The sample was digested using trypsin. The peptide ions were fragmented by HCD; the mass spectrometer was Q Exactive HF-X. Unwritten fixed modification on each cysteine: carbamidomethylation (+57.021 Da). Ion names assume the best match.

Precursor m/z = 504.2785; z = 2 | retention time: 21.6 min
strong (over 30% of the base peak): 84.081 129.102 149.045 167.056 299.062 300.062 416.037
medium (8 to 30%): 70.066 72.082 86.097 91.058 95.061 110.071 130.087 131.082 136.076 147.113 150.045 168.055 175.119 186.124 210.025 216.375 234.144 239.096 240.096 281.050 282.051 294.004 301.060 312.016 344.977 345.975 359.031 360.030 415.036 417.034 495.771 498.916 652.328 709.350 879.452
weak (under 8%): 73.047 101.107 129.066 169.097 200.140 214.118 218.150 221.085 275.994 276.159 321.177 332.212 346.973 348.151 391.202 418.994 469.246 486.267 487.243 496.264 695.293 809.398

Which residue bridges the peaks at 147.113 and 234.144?
Gap 87.031: serine (S), residue mass 87.032.

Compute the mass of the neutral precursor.
1006.542 Da [(m/z − 1.00728) × 2].

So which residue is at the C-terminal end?
Lysine, written K.

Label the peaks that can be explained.
147.113 [y1 +K], 234.144 [y2 +S], 321.177 [y3 +S], 652.328 [y6 +PAY], 709.350 [y7 +G], 879.452 [y9 +GI], 186.124 [b2 +KG], 129.102 [y1-H2O], 130.087 [y1-NH3], 169.097 [b2-NH3], 101.107 [a1], 495.771 [parent-NH3 2+], 70.066 [imm P], 84.081 [imm K-NH3], 86.097 [imm L/I], 136.076 [imm Y]

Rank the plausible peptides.
1. KGIGPAYSSK - confident